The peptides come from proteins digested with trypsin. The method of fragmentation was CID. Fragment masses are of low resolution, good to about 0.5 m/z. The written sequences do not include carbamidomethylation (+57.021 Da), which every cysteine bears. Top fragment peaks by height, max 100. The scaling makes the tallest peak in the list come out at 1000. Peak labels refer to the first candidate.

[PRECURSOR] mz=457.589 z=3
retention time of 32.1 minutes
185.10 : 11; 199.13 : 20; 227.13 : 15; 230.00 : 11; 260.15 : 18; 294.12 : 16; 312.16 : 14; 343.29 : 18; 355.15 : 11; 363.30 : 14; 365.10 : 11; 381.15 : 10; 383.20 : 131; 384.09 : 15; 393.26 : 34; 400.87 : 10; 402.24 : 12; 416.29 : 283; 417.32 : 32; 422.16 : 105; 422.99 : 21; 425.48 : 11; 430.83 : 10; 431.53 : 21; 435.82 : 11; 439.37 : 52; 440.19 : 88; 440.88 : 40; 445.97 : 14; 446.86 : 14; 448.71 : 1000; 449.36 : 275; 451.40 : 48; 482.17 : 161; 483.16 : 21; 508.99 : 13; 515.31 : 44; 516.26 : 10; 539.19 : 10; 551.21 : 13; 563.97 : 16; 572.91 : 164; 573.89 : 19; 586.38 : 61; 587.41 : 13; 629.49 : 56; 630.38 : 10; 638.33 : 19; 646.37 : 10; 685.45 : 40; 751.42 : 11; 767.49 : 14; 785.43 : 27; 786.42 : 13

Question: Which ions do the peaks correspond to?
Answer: {"572.91": "y11^2", "629.49": "y12^2 +L"}

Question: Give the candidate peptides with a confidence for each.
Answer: LLKPSADDEAALK, confident

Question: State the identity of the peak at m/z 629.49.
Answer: Assignment for m/z 629.49: y12^2, i.e. the last 12 residues (LKPSADDEAALK), charge 2+.

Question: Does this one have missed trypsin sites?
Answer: It has none.

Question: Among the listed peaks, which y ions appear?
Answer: y11 and y12.